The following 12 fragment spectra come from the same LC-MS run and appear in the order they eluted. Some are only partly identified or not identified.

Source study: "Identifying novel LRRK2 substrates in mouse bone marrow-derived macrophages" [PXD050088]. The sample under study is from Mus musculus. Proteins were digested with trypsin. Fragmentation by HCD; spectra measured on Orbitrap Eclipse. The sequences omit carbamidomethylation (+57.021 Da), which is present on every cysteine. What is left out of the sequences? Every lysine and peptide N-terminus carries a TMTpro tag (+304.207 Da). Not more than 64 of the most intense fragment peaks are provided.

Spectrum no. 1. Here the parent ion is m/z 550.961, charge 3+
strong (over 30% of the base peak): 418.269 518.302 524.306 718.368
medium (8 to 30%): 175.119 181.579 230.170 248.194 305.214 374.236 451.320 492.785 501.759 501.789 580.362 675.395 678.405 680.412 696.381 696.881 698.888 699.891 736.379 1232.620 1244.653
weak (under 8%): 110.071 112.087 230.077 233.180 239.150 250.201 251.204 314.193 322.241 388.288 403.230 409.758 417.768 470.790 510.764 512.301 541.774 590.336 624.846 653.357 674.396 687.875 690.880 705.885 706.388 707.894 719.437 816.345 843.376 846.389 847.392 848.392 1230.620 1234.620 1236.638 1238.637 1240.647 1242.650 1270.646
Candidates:
  S[Phospho]QTDVREK (confidence 95%)
Backbone bonds with an ion: 4 of 7 | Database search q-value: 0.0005
Peak identities:
  112.087 R-NH3 immonium
  305.214 tag ion
  409.758 y4-NH3++
  418.269 y4++
  451.320 y1
  518.302 precursor-H3PO4+++
  580.362 y2
  590.336 y7++
  718.368 b4-H3PO4
  719.437 y3-NH3
  816.345 b4

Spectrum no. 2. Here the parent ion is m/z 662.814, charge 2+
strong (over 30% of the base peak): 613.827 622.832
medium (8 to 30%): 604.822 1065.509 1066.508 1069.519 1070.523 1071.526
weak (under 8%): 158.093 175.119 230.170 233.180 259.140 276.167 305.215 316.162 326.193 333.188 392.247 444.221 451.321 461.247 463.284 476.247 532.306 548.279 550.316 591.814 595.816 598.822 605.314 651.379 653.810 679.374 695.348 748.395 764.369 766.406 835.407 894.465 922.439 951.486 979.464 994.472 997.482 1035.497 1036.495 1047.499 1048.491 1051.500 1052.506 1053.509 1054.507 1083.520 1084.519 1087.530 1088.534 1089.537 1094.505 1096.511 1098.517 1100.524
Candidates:
  SAS[Phospho]FSQGTR (confidence 99%)
Backbone bonds with an ion: 8 of 8
Peak identities:
  158.093 y1-NH3
  175.119 y1
  259.140 y2-NH3
  276.167 y2
  305.215 tag ion
  316.162 y3-NH3
  333.188 y3
  392.247 b1
  444.221 y4-NH3
  461.247 y4
  463.284 b2
  532.306 b3-H3PO4
  548.279 y5
  613.827 precursor-H3PO4++
  653.810 precursor-H2O++
  679.374 b4-H3PO4
  695.348 y6
  764.369 y7-H3PO4
  766.406 b5-H3PO4
  835.407 y8-H3PO4
  894.465 b6-H3PO4
  951.486 b7-H3PO4

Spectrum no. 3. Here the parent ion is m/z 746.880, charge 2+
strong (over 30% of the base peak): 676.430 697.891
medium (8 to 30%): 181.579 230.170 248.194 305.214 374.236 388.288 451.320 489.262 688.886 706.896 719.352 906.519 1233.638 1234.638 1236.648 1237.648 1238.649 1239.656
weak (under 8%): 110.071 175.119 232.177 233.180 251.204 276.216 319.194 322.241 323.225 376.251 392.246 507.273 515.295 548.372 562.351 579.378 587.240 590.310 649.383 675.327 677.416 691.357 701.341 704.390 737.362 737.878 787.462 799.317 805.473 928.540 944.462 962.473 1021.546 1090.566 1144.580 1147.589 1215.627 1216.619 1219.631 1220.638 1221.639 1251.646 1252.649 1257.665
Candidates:
  S[Phospho]DTEPQK (confidence 98%)
Backbone bonds with an ion: 6 of 6 | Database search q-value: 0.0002
Peak identities:
  305.214 tag ion
  451.320 y1
  489.262 b2-H3PO4
  562.351 y2-NH3
  579.378 y2
  587.240 b2
  590.310 b3-H3PO4
  676.430 y3
  697.891 precursor-H3PO4++
  719.352 b4-H3PO4
  737.878 precursor-H2O++
  787.462 y4-H2O
  799.317 b4-H2O
  805.473 y4
  906.519 y5
  944.462 b6-H3PO4
  1021.546 y6

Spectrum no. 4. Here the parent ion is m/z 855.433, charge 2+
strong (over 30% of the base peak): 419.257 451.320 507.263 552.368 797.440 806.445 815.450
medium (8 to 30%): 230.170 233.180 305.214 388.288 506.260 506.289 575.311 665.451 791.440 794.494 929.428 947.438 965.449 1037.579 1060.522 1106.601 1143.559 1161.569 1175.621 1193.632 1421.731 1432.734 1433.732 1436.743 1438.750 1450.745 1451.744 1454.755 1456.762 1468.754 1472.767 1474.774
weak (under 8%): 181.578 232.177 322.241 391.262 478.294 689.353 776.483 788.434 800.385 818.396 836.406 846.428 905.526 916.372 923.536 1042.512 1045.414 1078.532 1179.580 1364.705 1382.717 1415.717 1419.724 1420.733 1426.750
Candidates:
  NSS[Phospho]NEELTK (confidence 99%)
Backbone bonds with an ion: 8 of 8
Peak identities:
  305.214 tag ion
  391.262 a1
  419.257 b1
  451.320 y1
  478.294 a2
  506.289 b2
  552.368 y2
  575.311 b3-H3PO4
  665.451 y3
  689.353 b4-H3PO4
  776.483 y4-H2O
  794.494 y4
  806.445 precursor-H3PO4++
  818.396 b5-H3PO4
  846.428 precursor-H2O++
  905.526 y5-H2O
  916.372 b5
  923.536 y5
  947.438 b6-H3PO4
  1037.579 y6
  1045.414 b6
  1060.522 b7-H3PO4
  1106.601 y7-H3PO4
  1161.569 b8-H3PO4
  1193.632 y8-H3PO4

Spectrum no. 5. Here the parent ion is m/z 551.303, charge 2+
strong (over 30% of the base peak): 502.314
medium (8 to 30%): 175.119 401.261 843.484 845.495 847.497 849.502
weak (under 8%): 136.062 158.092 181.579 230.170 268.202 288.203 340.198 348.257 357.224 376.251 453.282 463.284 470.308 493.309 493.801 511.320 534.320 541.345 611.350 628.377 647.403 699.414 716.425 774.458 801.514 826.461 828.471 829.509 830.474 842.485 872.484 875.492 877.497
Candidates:
  ASAIS[Phospho]IR (confidence 90%)
  ASAIS[Phospho]LR (confidence 10%)
Leucine and isoleucine cannot be told apart here.
Backbone bonds with an ion: 6 of 6 | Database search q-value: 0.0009
Peak identities under the best match:
  158.092 y1-NH3
  175.119 y1
  288.203 y2
  348.257 a1
  357.224 y3-H3PO4
  376.251 b1
  463.284 b2
  470.308 y4-H3PO4
  502.314 precursor-H3PO4++
  534.320 b3
  541.345 y5-H3PO4
  628.377 y6-H3PO4
  647.403 b4
  716.425 b5-H3PO4
  829.509 b6-H3PO4

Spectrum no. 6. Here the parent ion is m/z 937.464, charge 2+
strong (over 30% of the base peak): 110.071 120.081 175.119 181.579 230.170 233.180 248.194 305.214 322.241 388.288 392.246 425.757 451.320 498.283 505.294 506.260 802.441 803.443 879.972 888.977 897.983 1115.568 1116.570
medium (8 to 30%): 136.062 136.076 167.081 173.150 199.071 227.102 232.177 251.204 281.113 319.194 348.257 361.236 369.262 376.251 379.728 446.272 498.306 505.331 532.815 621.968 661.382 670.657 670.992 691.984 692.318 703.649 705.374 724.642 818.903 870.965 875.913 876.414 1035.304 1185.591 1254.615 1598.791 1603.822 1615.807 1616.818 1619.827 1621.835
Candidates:
  SLSS[Phospho]PTDNLELSAR (confidence 75%)
  SLS[Phospho]SPTDNLELSAR (confidence 15%)
The site of the modification is ambiguous.
Peak identities under the best match:
  175.119 y1
  305.214 tag ion
  392.246 b1
  446.272 y4
  505.331 b2
  661.382 b4-H3PO4
  802.441 y7
  803.443 y7 isotope
  1115.568 y10

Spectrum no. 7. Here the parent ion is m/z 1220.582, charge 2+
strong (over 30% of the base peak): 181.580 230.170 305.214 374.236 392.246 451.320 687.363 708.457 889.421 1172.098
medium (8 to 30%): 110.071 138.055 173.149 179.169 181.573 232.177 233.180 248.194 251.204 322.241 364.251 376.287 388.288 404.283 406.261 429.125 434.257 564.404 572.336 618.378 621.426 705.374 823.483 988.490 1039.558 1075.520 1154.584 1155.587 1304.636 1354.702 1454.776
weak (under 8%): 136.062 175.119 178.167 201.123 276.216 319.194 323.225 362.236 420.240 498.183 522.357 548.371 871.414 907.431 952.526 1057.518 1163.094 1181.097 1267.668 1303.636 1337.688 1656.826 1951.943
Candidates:
  SPTDS[Phospho]DVSLDSEDSGLK (confidence 85%)
  SPT[Phospho]DSDVSLDSEDSGLK (confidence 5%)
  S[Phospho]PTDSDVSLDSEDSGLK (confidence 5%)
The site of the modification is ambiguous.
Backbone bonds with an ion: 12 of 16 | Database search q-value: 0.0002
Peak identities under the best match:
  201.123 internal SL
  305.214 tag ion
  364.251 a1
  392.246 b1
  451.320 y1
  564.404 y2
  572.336 b3-H2O
  621.426 y3
  687.363 b4-H2O
  705.374 b4
  708.457 y4
  823.483 y5
  889.421 b6-H3PO4
  952.526 y6
  988.490 b7-H3PO4
  1039.558 y7
  1075.520 b8-H3PO4
  1154.584 y8
  1155.587 y8 isotope
  1267.668 y9
  1303.636 b10-H3PO4
  1354.702 y10

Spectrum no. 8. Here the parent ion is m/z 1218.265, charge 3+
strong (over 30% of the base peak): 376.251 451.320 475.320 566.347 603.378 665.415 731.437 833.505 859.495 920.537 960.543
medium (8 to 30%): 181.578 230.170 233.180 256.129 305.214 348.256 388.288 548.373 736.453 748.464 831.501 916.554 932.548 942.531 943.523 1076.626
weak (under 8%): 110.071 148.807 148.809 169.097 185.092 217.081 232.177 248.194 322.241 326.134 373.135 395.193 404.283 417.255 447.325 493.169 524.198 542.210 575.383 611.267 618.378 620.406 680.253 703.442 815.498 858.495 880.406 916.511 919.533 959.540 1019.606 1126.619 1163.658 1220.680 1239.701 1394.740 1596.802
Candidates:
  AVQQQTPS[Phospho]LDTDSSLTSDSSGSGVSPAVDK (confidence 60%)
  AVQQQTPSLDTDS[Phospho]SLTSDSSGSGVSPAVDK (confidence 10%)
  AVQQQTPSLDTDSS[Phospho]LTSDSSGSGVSPAVDK (confidence 10%)
  AVQQQTPSLDT[Phospho]DSSLTSDSSGSGVSPAVDK (confidence 10%)
The site of the modification is ambiguous.
Peak identities under the best match:
  169.097 internal PA
  185.092 internal SP
  217.081 internal DT
  256.129 internal SPA
  305.214 tag ion
  348.256 a1
  376.251 b1
  417.255 y5++
  447.325 a2
  451.320 y1
  475.320 b2
  493.169 internal PS[Phospho]LD
  566.347 y2
  575.383 a3
  603.378 b3
  665.415 y3
  703.442 a4
  731.437 b4
  736.453 y4
  815.498 y5-H2O
  831.501 a5
  833.505 y5
  859.495 b5
  920.537 y6
  932.548 a6
  942.531 b6-H2O
  943.523 b6-NH3
  960.543 b6
  1019.606 y7
  1076.626 y8
  1126.619 b8-H3PO4
  1163.658 y9
  1220.680 y10
  1239.701 b9-H3PO4
  1394.740 y12
  1596.802 y14

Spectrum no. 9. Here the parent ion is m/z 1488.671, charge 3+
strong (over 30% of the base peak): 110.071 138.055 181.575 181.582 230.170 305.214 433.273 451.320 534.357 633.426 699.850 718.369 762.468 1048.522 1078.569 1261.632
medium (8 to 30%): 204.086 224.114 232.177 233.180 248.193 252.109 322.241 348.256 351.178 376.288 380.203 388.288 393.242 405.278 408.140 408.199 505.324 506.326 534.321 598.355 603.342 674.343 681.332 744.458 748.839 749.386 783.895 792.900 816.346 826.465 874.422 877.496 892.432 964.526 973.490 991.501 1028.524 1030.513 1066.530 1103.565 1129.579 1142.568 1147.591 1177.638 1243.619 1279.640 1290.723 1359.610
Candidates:
  QTS[Phospho]DSSVGVNHVSSTTSLGEDYEDDDLVNSDEVM[Oxidation]K (confidence 95%)
Backbone bonds with an ion: 10 of 34 | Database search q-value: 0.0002
Peak identities:
  110.071 H immonium
  224.114 internal NH-CO
  252.109 internal NH
  305.214 tag ion
  351.178 internal VNH
  405.278 a1
  408.140 internal EDY
  408.199 internal GVNH
  433.273 b1
  451.320 y1
  506.326 a2
  534.321 b2
  534.357 y2-CH4SO
  598.355 y2
  603.342 b3-H3PO4
  633.426 y3-CH4SO
  699.850 b11-H3PO4++
  718.369 b4-H3PO4
  748.839 b11++
  749.386 b12-H3PO4++
  762.468 y4-CH4SO
  816.346 b4
  826.465 y4
  877.496 y5-CH4SO
  892.432 b6-H3PO4
  964.526 y6-CH4SO
  991.501 b7-H3PO4
  1028.524 y6
  1048.522 b8-H3PO4
  1078.569 y7-CH4SO
  1142.568 y7
  1147.591 b9-H3PO4
  1177.638 y8-CH4SO
  1261.632 b10-H3PO4
  1290.723 y9-CH4SO
  1359.610 b10

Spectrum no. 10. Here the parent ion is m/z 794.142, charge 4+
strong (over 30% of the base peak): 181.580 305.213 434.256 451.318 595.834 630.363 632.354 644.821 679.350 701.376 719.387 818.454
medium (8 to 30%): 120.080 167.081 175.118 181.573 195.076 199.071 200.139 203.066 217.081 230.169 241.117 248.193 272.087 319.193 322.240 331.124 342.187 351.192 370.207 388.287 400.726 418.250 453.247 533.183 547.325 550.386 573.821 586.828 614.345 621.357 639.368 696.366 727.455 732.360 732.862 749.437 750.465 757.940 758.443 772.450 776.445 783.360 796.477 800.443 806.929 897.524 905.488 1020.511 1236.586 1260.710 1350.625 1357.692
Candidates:
  EPTSVSDSENIAAIPS[Phospho]PVTS[Phospho]PVLSRR (confidence 95%)
Backbone bonds with an ion: 11 of 25
Peak identities:
  175.118 y1
  199.071 internal SE-H2O
  203.066 internal SD
  217.081 internal SE
  305.213 tag ion
  331.124 internal SEN
  370.207 internal NIAA
  418.250 y3
  434.256 b1
  547.325 y10-H3PO4++
  614.345 b3-H2O
  632.354 b3
  679.350 y12-H3PO4++
  701.376 b4-H2O
  719.387 b4
  727.455 y6
  796.477 y7-H3PO4
  800.443 b5-H2O
  806.929 y15-H3PO4++
  818.454 b5
  897.524 y8-H3PO4
  905.488 b6
  1020.511 b7
  1236.586 b9
  1350.625 b10
  1357.692 y12-H3PO4

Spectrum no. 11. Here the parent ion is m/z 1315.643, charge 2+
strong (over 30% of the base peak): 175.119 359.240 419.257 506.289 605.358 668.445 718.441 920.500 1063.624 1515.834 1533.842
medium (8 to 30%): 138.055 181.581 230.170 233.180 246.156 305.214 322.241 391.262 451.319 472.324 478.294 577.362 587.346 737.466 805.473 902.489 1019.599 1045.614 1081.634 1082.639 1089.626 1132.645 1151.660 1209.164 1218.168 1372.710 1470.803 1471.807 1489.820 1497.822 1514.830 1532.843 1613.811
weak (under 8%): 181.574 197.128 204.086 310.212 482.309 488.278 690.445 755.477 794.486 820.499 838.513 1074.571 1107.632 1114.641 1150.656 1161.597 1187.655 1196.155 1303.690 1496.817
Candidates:
  NSVLSDPGLDS[Phospho]PQTS[Phospho]PVILAR (confidence 75%)
  NSVLSDPGLDS[Phospho]PQT[Phospho]SPVILAR (confidence 20%)
The site of the modification is ambiguous.
Peak identities under the best match:
  175.119 y1
  197.128 internal PV
  246.156 y2
  305.214 tag ion
  310.212 internal PVI
  359.240 y3
  391.262 a1
  419.257 b1
  472.324 y4
  478.294 a2
  488.278 b2-H2O
  506.289 b2
  577.362 a3
  587.346 b3-H2O
  605.358 b3
  668.445 y6
  690.445 a4
  718.441 b4
  737.466 y7-H3PO4
  805.473 b5
  838.513 y8-H3PO4
  902.489 b6-H2O
  920.500 b6
  1063.624 y10-H3PO4
  1074.571 b8
  1161.597 y10
  1187.655 b9

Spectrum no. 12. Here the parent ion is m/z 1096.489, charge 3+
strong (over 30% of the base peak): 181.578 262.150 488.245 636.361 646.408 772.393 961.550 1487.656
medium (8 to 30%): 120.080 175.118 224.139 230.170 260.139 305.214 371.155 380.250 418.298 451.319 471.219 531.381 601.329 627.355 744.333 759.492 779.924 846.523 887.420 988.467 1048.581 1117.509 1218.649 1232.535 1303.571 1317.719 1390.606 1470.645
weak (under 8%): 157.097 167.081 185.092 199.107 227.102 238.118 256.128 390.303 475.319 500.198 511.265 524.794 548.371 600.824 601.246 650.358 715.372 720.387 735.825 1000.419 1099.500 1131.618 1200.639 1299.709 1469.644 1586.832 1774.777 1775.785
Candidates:
  LLDLSDSTS[Phospho]VAS[Phospho]FPSADETDGNLPESR (confidence 60%)
  LLDLSDST[Phospho]SVAS[Phospho]FPSADETDGNLPESR (confidence 35%)
The site of the modification is ambiguous.
Peak identities under the best match:
  120.080 F immonium
  157.097 internal PS-CO
  167.081 internal PS-H2O
  175.118 y1
  185.092 internal PS
  199.107 internal PE-CO
  227.102 internal PE
  238.118 internal PSA-H2O
  256.128 internal PSA
  262.150 y2
  305.214 tag ion
  371.155 internal PSAD
  390.303 a1
  418.298 b1
  471.219 y4-NH3
  488.245 y4
  500.198 internal PSADE
  531.381 b2
  601.246 internal PSADET
  601.329 y5
  646.408 b3
  715.372 y6
  735.825 y14-NH3++
  744.333 y14++
  759.492 b4
  772.393 y7
  846.523 b5
  887.420 y8
  961.550 b6
  988.467 y9
  1048.581 b7
  1099.500 y10-H2O
  1117.509 y10
  1131.618 b8-H2O
  1218.649 b9-H3PO4
  1232.535 y11
  1303.571 y12
  1317.719 b10-H3PO4
  1390.606 y13
  1469.644 y14-H2O
  1470.645 y14-H2O isotope
  1487.656 y14
  1774.777 y17-H3PO4
  1775.785 y17-H3PO4 isotope